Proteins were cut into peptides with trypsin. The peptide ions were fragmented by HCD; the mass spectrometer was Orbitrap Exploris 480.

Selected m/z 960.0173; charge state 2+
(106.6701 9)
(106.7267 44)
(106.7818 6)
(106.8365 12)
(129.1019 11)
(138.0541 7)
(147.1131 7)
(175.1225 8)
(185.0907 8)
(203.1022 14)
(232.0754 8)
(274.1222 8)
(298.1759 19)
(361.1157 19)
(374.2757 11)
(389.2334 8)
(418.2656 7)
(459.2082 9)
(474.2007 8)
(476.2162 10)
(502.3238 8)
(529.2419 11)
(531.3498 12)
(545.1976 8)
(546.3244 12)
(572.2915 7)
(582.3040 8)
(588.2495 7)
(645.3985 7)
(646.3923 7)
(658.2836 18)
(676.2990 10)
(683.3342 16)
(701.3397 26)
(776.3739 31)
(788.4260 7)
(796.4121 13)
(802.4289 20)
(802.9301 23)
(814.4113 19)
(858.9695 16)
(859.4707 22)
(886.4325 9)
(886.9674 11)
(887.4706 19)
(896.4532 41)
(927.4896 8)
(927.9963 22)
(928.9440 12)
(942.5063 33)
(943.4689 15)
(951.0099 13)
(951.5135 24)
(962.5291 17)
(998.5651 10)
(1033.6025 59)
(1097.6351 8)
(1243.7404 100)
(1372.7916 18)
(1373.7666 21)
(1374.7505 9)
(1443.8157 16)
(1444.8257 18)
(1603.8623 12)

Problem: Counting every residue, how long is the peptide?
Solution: A total of 17 residues.

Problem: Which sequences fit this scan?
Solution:
#1 TTIC[+57.0215]AEPIPYKVGDKVK (prob. 99%)

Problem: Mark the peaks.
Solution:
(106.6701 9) unknown
(106.7267 44) unknown
(106.7818 6) unknown
(106.8365 12) unknown
(129.1019 11) y1-H2O
(138.0541 7) unknown
(147.1131 7) y1
(175.1225 8) unknown
(185.0907 8) b2-H2O
(203.1022 14) b2
(232.0754 8) internal C[+57.0215]A
(274.1222 8) internal IC[+57.0215]
(298.1759 19) b3-H2O
(361.1157 19) internal C[+57.0215]AE
(374.2757 11) y3
(389.2334 8) unknown
(418.2656 7) unknown
(459.2082 9) unknown
(474.2007 8) internal IC[+57.0215]AE
(476.2162 10) b4
(502.3238 8) unknown
(529.2419 11) b5-H2O
(531.3498 12) unknown
(545.1976 8) unknown
(546.3244 12) y5
(572.2915 7) unknown
(582.3040 8) unknown
(588.2495 7) unknown
(645.3985 7) y6
(646.3923 7) unknown
(658.2836 18) b6-H2O
(676.2990 10) b6
(683.3342 16) unknown
(701.3397 26) unknown
(776.3739 31) unknown
(788.4260 7) unknown
(796.4121 13) unknown
(802.4289 20) y14++
(802.9301 23) y14++ isotope
(814.4113 19) unknown
(858.9695 16) y15++
(859.4707 22) y15++ isotope
(886.4325 9) b8
(886.9674 11) b16++
(887.4706 19) b16++ isotope
(896.4532 41) unknown
(927.4896 8) unknown
(927.9963 22) unknown
(928.9440 12) unknown
(942.5063 33) unknown
(943.4689 15) unknown
(951.0099 13) prec-H2O++
(951.5135 24) prec-NH3++
(962.5291 17) unknown
(998.5651 10) unknown
(1033.6025 59) y9
(1097.6351 8) unknown
(1243.7404 100) y11
(1372.7916 18) y12
(1373.7666 21) unknown
(1374.7505 9) unknown
(1443.8157 16) y13
(1444.8257 18) y13 isotope
(1603.8623 12) y14